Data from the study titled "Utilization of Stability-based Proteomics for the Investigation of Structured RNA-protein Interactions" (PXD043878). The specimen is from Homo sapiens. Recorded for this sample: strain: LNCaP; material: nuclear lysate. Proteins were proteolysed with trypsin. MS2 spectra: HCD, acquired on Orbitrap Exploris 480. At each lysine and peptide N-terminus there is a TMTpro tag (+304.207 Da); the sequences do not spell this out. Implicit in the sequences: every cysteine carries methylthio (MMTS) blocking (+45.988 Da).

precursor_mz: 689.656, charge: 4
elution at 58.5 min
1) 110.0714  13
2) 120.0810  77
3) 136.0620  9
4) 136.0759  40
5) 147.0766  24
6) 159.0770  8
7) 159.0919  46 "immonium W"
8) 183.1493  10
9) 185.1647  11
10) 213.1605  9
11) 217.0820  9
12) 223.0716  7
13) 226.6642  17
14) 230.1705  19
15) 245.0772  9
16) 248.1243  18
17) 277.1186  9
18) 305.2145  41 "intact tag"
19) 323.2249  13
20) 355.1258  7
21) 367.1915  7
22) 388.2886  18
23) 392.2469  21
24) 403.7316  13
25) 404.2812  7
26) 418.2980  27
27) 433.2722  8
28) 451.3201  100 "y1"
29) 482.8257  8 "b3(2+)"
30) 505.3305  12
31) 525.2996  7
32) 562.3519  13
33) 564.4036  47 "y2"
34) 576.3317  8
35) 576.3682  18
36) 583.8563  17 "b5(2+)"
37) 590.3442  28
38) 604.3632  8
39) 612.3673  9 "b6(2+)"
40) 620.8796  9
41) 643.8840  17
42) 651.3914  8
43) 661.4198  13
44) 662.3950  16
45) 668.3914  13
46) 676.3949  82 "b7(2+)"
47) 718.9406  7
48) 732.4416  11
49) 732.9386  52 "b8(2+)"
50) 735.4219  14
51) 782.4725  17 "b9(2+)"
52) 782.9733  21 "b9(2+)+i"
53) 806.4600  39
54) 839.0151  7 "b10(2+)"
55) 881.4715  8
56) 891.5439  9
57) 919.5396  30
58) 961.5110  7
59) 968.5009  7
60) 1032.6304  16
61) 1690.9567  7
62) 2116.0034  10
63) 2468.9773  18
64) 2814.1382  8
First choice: KVQSDGQIVLVDDWIK [confident, 98%]
Elemental formula: C107[13C]21H210N24[15N]6O35
Calculated mass: 2754.6102 Da
Cleavages seen: 9 of 15
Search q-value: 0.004
Protein: ATP-dependent RNA helicase A (DHX9, Q08211)
Taxon: Homo sapiens
Neutral mass: 2754.595 Da
Residues whose order the peaks leave open: K1-Q3, S4-D5, V11-W14